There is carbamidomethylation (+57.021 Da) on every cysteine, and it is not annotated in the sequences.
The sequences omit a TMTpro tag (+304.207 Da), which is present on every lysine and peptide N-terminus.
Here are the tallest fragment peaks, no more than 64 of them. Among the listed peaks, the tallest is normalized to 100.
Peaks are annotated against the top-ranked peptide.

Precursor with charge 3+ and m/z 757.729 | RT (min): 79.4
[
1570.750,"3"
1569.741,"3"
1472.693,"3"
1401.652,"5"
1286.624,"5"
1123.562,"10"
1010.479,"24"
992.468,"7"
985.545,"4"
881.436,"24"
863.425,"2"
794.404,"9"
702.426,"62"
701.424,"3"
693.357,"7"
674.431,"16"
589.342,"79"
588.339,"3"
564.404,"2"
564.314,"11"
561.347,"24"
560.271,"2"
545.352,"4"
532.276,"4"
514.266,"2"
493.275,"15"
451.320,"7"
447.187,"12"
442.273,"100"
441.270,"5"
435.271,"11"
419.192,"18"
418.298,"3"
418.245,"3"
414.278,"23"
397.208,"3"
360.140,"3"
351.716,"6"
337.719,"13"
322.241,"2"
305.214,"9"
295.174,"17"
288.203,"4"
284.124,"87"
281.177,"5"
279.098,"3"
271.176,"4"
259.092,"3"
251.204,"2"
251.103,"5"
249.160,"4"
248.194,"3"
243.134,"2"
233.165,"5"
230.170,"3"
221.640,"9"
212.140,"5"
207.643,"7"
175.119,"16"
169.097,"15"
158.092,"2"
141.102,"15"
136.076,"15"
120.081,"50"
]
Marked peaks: 175.119 [y1] | 288.203 [y2] | 435.271 [y3] | 564.314 [y4] | 693.357 [y5] | 794.404 [y6] | 881.436 [y7] | 1010.479 [y8] | 1123.562 [y9] | 1286.624 [y10] | 1401.652 [y11] | 1472.693 [y12] | 1569.741 [y13] | 442.273 [b1] | 221.640 [b1++] | 589.342 [b2] | 295.174 [b2++] | 702.426 [b3] | 351.716 [b3++] | 985.545 [b6] | 493.275 [b6++] | 158.092 [y1-NH3] | 271.176 [y2-NH3] | 418.245 [y3-NH3] | 863.425 [y7-H2O] | 414.278 [a1] | 561.347 [a2] | 674.431 [a3] | 141.102 [int. PA-CO] | 169.097 [int. PA] | 243.134 [int. LE] | 251.103 [int. DY-CO] | 259.092 [int. EE] | 279.098 [int. DY] | 284.124 [int. PAD] | 360.140 [int. TEE] | 397.208 [int. IPAD] | 447.187 [int. PADY] | 560.271 [int. PADYL] | 120.081 [imm(F)] | 136.076 [imm(Y)] | 305.214 [tag ion] | 1570.750 [y13 iso1]
Top hit: HFIPADYLESTEEFIR
ID confidence: 99%
Measured neutral mass: 2270.165 Da

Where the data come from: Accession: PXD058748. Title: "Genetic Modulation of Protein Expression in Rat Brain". Sampled organism(s): Rattus norvegicus. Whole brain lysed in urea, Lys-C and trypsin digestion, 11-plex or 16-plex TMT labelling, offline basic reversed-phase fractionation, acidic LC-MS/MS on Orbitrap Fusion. Conditions of this sample: material: whole brain. Proteins were subjected to digestion with trypsin. Acquired on Orbitrap Fusion with HCD.